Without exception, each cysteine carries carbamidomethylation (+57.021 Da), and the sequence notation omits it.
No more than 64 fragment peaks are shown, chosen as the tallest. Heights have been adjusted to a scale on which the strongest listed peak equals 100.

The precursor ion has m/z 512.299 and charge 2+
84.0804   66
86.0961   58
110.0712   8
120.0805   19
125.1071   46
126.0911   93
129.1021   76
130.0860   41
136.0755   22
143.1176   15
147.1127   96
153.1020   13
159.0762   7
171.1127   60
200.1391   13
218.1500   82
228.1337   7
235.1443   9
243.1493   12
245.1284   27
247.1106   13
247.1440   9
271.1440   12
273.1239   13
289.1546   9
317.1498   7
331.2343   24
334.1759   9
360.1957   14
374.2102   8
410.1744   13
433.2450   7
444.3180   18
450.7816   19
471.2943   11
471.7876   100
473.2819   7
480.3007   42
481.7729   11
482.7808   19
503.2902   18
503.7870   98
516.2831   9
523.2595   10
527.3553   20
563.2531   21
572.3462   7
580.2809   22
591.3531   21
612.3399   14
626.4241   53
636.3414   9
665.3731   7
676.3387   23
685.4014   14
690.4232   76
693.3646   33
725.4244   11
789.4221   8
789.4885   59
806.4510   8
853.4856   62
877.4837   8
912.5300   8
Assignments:
m/z 147.1127: y1 +K
m/z 218.1500: y2 +A
m/z 331.2343: y3 +L
m/z 444.3180: y4 +I
m/z 591.3531: y5 +M[Oxidation]
m/z 690.4232: y6 +V
m/z 853.4856: y7 +Y
m/z 171.1127: b1 +[Acetyl]-K
m/z 334.1759: b2 +Y
m/z 433.2450: b3 +V
m/z 580.2809: b4 +M[Oxidation]
m/z 693.3646: b5 +I
m/z 806.4510: b6 +L
m/z 877.4837: b7 +A
m/z 129.1021: y1-H2O
m/z 130.0860: y1-NH3
m/z 200.1391: y2-H2O
m/z 527.3553: y5-CH4SO
m/z 626.4241: y6-CH4SO
m/z 789.4885: y7-CH4SO
m/z 317.1498: b2-NH3
m/z 516.2831: b4-CH4SO
m/z 563.2531: b4-NH3
m/z 676.3387: b5-NH3
m/z 789.4221: b6-NH3
m/z 143.1176: a1
m/z 665.3731: a5
m/z 480.3007: p-CH4SO²⁺
m/z 503.2902: p-H2O²⁺
m/z 503.7870: p-NH3²⁺
m/z 247.1106: int. VM[Oxidation]
m/z 360.1957: int. VM[Oxidation]I
m/z 374.2102: int. M[Oxidation]IL
m/z 410.1744: int. YVM[Oxidation]
m/z 473.2819: int. VM[Oxidation]IL
m/z 523.2595: int. YVM[Oxidation]I
m/z 84.0804: K-NH3 immonium
m/z 86.0961: L/I immonium
m/z 136.0755: Y immonium
Peptide: [Acetyl]-KYVM[Oxidation]ILAK (prob. 90%)
Elemental formula: C48H82N10O12S; Monoisotopic mass: 1022.5834 Da; Bond coverage: 7 of 7; Stretches of unproven order: none

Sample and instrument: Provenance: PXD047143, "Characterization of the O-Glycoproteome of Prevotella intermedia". The sample was obtained from Prevotella intermedia ATCC 25611 = DSM 20706. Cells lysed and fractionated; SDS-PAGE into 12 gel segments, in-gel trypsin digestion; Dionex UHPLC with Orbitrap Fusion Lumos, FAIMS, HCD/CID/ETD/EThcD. Digest: trypsin. The mass spectrometer was Orbitrap Fusion Lumos.